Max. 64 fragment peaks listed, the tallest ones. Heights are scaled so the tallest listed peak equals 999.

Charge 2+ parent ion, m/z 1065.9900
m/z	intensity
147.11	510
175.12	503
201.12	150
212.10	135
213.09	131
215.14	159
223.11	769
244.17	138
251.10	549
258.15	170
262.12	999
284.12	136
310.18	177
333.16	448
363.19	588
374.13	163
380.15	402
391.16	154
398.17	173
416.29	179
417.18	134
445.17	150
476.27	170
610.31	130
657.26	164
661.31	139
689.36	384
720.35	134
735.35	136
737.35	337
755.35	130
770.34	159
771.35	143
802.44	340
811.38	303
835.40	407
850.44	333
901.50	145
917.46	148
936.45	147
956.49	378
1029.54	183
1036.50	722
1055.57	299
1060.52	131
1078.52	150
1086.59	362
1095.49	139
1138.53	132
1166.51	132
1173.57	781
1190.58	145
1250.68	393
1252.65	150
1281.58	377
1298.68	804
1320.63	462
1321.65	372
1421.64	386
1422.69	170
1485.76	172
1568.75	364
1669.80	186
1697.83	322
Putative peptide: FNAETFTFHADIC[+57.0215]TLSEK, 0.99
Intensity explained: 39%; From protein: Albumin (ALB, P02768); Organism: Homo sapiens; Observed mass: 2129.965 Da; Residues the ladder does not order: F1-N2, F6-T7, C13-T14, S16-E17
Peak labels: 147.11 -> y1, 258.15 -> y2-H2O, 262.12 -> b2, 333.16 -> b3, 363.19 -> y3, 445.17 -> b4-NH3, 476.27 -> y4, 737.35 -> y6, 835.40 -> y14^2, 850.44 -> y7, 1036.50 -> y9, 1095.49 -> b9, 1166.51 -> b10, 1173.57 -> y10, 1281.58 -> b11, 1320.63 -> y11, 1568.75 -> y13, 1669.80 -> y14

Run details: The sample was taken from Homo sapiens. Sample conditions: material: colon mucosa biopsy (sigmoid); clinical group: healthy control; method: nanoLC C18, Q Exactive Plus, positive DDA, label-free. Method used for fragmentation: HCD.